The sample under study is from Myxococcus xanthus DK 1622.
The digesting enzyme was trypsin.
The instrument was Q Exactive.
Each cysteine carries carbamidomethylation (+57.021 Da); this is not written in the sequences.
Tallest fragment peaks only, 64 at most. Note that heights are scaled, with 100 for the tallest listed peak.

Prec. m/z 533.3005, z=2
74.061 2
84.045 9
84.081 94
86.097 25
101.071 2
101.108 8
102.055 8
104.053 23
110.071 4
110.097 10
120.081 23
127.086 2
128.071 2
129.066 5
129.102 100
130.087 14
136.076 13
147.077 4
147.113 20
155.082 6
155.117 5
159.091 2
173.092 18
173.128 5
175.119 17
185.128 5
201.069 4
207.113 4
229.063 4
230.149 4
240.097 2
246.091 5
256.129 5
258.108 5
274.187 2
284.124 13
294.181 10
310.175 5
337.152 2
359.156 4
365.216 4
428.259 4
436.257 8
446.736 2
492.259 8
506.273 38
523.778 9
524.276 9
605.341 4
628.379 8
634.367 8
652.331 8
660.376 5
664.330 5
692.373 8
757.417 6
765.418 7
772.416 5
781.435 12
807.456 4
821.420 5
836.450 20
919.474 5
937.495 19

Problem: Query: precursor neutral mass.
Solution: 1064.586 Da, the result of (m/z minus 1.00728) times 2.

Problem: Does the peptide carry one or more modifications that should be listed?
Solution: No, there is none to report.

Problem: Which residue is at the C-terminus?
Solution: K, that is, lysine.

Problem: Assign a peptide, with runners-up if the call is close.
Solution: KTALTDAAFK - 99%

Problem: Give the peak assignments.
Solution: 74.06: immonium T, 84.08: immonium K-NH3, 86.10: immonium L/I, 101.11: a1, 120.08: immonium F, 129.10: y1-H2O, 130.09: y1-NH3, 147.11: y1, 230.15: b2, 258.11: internal DAA, 294.18: y2, 359.16: internal TDAA, 365.22: y3, 436.26: y4, 652.33: y6, 765.42: y7, 772.42: b8, 836.45: y8, 919.47: b9, 937.50: y9
Likely co-fragmented peptide: MNESIAM[+15.9949]VR (2+), giving 175.12: y1, 246.09: b2, 274.19: y2, 492.26: y4, 605.34: y5, 692.37: y6, 821.42: y7